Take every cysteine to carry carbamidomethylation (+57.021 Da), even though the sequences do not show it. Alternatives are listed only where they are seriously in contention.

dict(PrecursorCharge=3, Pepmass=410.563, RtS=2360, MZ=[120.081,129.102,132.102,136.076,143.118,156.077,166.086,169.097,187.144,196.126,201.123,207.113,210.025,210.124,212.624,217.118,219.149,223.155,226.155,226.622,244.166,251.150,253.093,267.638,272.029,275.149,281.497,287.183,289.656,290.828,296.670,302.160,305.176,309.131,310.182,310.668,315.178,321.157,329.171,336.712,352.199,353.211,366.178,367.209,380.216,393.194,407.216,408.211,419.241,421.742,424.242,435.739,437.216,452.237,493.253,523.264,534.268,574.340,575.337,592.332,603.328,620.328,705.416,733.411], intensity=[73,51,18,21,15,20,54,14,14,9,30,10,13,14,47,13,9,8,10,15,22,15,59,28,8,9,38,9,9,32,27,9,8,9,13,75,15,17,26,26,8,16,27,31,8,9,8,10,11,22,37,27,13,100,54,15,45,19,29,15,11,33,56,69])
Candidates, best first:
1) RGTHPAIHDIL | 99%
Explained intensity: 42% | Backbone bonds with an ion: 8 of 10 | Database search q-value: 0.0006 | Taxon: Homo sapiens | Precursor neutral mass: 1228.667 Da | Cleavage: one end was not made by the enzyme | Order taken from the database: R1-T3
Peak annotations:
  452.237 b4
  310.668 b6^2+
  733.411 b7
  705.416 a7
  493.253 b9^2+
  534.268 int(PAIHD)
  424.242 a4
  620.328 b6
  367.209 b7^2+
  366.178 int(IHD)
  435.739 b8^2+
  132.102 y1
  315.178 b3
  592.332 a6
  226.622 b4^2+
  437.216 int(AIHD)
  419.241 int(HPAI)
  275.149 b5^2+
  287.183 a3

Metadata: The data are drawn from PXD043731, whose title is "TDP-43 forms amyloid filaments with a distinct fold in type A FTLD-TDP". The sample was taken from Homo sapiens. Sarkosyl-insoluble, pronase-treated TDP-43 filaments dissolved in HFIP, reduced, alkylated, chymotrypsin-digested, STAGE-tip fractionated; nanoLC C18 (HSS T3) on Orbitrap Eclipse, DDA HCD MS2. Digestion protease: chymotrypsin. Fragment spectra were generated by HCD and measured on Orbitrap Eclipse.